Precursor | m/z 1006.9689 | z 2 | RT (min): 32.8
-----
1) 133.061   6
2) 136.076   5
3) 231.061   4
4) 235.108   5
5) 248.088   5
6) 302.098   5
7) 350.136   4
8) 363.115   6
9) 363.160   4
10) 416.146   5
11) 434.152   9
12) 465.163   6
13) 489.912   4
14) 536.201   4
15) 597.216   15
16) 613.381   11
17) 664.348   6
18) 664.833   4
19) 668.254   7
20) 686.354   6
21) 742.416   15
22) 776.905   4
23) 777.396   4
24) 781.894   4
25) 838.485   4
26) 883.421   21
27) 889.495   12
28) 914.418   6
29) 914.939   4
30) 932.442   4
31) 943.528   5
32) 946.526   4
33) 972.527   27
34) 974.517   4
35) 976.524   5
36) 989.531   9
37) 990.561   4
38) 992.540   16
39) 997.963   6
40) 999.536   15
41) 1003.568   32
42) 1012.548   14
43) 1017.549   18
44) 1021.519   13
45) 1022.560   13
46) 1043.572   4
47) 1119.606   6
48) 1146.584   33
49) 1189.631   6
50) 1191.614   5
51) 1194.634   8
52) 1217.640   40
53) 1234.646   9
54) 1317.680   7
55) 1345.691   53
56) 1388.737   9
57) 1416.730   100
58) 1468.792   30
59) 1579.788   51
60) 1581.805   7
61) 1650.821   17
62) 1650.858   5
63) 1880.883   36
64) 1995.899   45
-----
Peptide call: ASKRAVEFQEAQAYADDN
Confidence in the match: confident
Chemical formula: C85H129N25O32
Explained intensity: 63%
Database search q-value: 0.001
Taxon: Homo sapiens
Precursor neutral mass: 2011.923 Da
Residues the ladder does not order: A1-V6
Peak annotations: y1 (133.061), y2 (248.088), y3 (363.115), y4 (434.152), y5 (597.216), y6 (668.254), b6 (613.381), b7 (742.416), b8 (889.495), b9 (1017.549), b10 (1146.584), b11 (1217.640), b12 (1345.691), b13 (1416.730), b14 (1579.788), b15 (1650.821), b16^2 (883.421), b17 (1880.883), y2-NH3 (231.061), y4-H2O (416.146), b9-H2O (999.536), b12-H2O^2 (664.348), b12-NH3^2 (664.833), b14-NH3^2 (781.894), b17-NH3^2 (932.442), a11 (1189.631), a13 (1388.737), parent-H2O^2 (997.963), int AY (235.108), int ADD (302.098), int YAD (350.136), int YADD (465.163), imm(Y) (136.076)

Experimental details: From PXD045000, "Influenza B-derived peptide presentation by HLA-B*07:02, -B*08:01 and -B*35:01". The origin of the sample is Homo sapiens. Digestion enzyme: none used. Spectra from Q Exactive.